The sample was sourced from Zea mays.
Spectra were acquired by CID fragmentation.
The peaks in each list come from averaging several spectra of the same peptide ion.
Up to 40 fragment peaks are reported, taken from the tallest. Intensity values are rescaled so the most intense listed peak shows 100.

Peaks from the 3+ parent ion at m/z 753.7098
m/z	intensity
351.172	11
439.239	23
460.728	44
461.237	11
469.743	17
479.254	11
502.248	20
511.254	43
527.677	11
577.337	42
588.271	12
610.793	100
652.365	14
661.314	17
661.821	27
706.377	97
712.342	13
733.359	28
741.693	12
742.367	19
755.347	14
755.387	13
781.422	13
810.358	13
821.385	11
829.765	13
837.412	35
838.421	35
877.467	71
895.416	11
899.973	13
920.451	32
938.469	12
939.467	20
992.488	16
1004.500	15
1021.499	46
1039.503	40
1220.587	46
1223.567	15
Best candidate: HGGVIIEMTTPMDPGAFSASLK
Estimated confidence: very likely, 90%
PTMs: none; Theoretical neutral mass: 2258.1075 Da; Residues whose order the peaks leave open: H1-G3, P11-M12, P14-A16, F17-K22
Fragment ions: b4 = 351.172, y9^2+ = 439.239, b9-H2O^2+ = 460.728, b9-H2O^2+ isotope = 461.237, b9^2+ = 469.743, b10-H2O^2+ = 511.254, b6 = 577.337, y12^2+ = 610.793, y6 = 652.365, y13^2+ = 661.314, y13^2+ isotope = 661.821, b7 = 706.377, b8 = 837.412, b8 isotope = 838.421, y9 = 877.467, b9-H2O = 920.451, b9 = 938.469, y10 = 992.488, y19^2+ = 1004.500, b10-H2O = 1021.499, b10 = 1039.503, y12 = 1220.587